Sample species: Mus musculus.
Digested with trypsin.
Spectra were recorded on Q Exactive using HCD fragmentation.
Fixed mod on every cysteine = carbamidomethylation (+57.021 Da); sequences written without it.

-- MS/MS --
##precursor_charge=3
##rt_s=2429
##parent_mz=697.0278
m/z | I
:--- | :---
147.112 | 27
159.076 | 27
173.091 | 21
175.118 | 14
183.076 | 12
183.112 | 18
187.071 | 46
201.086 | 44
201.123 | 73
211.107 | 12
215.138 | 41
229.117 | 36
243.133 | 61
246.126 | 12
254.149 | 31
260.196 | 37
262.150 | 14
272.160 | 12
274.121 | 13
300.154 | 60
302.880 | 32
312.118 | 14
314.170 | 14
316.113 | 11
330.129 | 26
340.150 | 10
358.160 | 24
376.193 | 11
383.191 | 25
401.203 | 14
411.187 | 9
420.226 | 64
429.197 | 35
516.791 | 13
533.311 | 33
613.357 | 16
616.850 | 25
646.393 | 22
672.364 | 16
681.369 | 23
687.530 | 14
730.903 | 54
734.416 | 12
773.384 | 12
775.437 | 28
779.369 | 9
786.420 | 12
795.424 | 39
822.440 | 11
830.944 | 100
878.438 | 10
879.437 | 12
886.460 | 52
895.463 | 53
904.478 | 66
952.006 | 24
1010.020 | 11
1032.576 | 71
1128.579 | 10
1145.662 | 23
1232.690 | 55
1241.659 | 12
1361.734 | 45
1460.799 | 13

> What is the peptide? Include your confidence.
ADLEAQ(deam)VESLKEELLCLK
Chance of being right: 0.99

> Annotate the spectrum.
y1 = 147.112; y2 = 260.196; y3 = 420.226; y4 = 533.311; y5 = 646.393; y6 = 775.437; y7 = 904.478; y8 = 1032.576; y8²⁺ = 516.791; y9 = 1145.662; y10 = 1232.690; y10²⁺ = 616.850; y11 = 1361.734; y11²⁺ = 681.369; y12 = 1460.799; y12²⁺ = 730.903; y13²⁺ = 795.424; y14²⁺ = 830.944; y15²⁺ = 895.463; y16²⁺ = 952.006; b2 = 187.071; b3 = 300.154; b4 = 429.197; y7-H2O = 886.460; y11-H2O²⁺ = 672.364; y13-H2O²⁺ = 786.420; b4-H2O = 411.187; a2 = 159.076; a3 = 272.160; a4 = 401.203; internal EA-CO = 173.091; internal EA-H2O = 183.076; internal SL-H2O = 183.112; internal EA = 201.086; internal SL = 201.123; internal LE-CO = 215.138; internal DL = 229.117; internal LE = 243.133; internal LC-CO = 246.126; internal LC = 274.121; internal EAQ(deam)-H2O = 312.118; internal LEA = 314.170; internal EAQ(deam) = 330.129; internal DLE-H2O = 340.150; internal DLE = 358.160

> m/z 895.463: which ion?
What appears at m/z 895.463 is y15²⁺, namely the last 15 residues (EAQVESLKEELLCLK), charge 2+.

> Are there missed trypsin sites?
The peptide has 1, after K11.

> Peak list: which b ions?
b2, b3 and b4.

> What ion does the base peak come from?
The ion y14²⁺ gives the peak at m/z 830.944; it corresponds to the last 14 residues (AQVESLKEELLCLK), charge 2+.